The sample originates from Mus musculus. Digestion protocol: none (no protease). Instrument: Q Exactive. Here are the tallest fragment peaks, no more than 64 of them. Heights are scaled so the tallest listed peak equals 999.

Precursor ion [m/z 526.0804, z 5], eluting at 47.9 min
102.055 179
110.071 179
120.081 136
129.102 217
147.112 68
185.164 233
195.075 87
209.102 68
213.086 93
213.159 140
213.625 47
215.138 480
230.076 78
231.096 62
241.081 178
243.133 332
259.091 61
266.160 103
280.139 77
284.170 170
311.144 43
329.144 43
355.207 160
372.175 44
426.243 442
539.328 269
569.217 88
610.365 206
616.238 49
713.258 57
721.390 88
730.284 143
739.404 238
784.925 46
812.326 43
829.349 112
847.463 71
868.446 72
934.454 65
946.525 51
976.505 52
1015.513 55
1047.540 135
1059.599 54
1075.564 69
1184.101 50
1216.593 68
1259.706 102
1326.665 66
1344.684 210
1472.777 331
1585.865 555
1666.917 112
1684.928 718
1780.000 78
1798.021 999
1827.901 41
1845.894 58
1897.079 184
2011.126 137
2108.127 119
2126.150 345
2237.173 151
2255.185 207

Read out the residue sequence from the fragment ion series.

Precursor m/z 526.0804 at 5+ works out to 2625.366 Da neutral mass.

For the y series, read from the C-terminus and start from water plus a proton (19.018):
y1 147.112: +128.094 = K
y2 284.170: +137.058 = H
y3 355.207: +71.037 = A
y4 426.243: +71.036 = A
y5 539.328: +113.085 = L/I
y6 610.365: +71.037 = A
y7 739.404: +129.039 = E
y8 868.446: +129.042 = E
y9 1015.513: +147.067 = F
y11 1216.593: +201.080 = a gap that could be N + S
y12 1344.684: +128.091 = K
y13 1472.777: +128.093 = K
y14 1585.865: +113.088 = L/I
y15 1684.928: +99.063 = V
y16 1798.021: +113.093 = L/I
y17 1897.079: +99.058 = V
y18 2011.126: +114.047 = N
y19 2126.150: +115.024 = D
y20 2255.185: +129.035 = E
Taking the last y ion from MH+ leaves 371.19 = an unresolved gap

b-ion ladder, read starting at the N-terminus, from a single proton (1.007):
b2 243.133: +242.126 = a gap that could be E + L/I, or K + N
b3 372.175: +129.042 = E
b5 616.238: +244.063 = a gap that could be D + E
b6 730.284: +114.046 = N
b7 829.349: +99.065 = V

Together the steps give <gap 242.126>EEDNVLVLKK<gap 201.080>FEEALAAHK, with each open stretch written as its mass. L is written for L/I.

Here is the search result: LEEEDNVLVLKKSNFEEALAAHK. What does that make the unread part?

LE accounts for the 242.126 gap (calc. 242.127).
SN accounts for the 201.080 gap (calc. 201.075).
Total: 2625.365 Da calculated, 2625.366 Da from the precursor.

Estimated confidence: 99%
Marked peaks: y1 = 147.112, y2 = 284.170, y3 = 355.207, y4 = 426.243, y4 2+ = 213.625, y5 = 539.328, y6 = 610.365, y7 = 739.404, y8 = 868.446, y9 = 1015.513, y11 = 1216.593, y12 = 1344.684, y13 = 1472.777, y14 = 1585.865, y15 = 1684.928, y16 = 1798.021, y17 = 1897.079, y18 = 2011.126, y19 = 2126.150, y20 = 2255.185, b2 = 243.133, b3 = 372.175, b5 = 616.238, b6 = 730.284, b7 = 829.349, y1-H2O = 129.102, y2-H2O = 266.160, y7-H2O = 721.390, y12-H2O = 1326.665, y14-NH3 2+ = 784.925, y15-H2O = 1666.917, y16-H2O = 1780.000, y19-H2O = 2108.127, y20-H2O = 2237.173, y21-NH3 2+ = 1184.101, b6-NH3 = 713.258, b7-NH3 = 812.326, a2 = 215.138, internal-VL-CO = 185.164, internal-AH = 209.102, internal-VL = 213.159, internal-DN = 230.076, internal-EE-CO = 231.096, internal-EE-H2O = 241.081, internal-EE = 259.091, internal-AAH = 280.139, internal-DNV = 329.144, immonium E = 102.055, immonium H = 110.071, immonium F = 120.081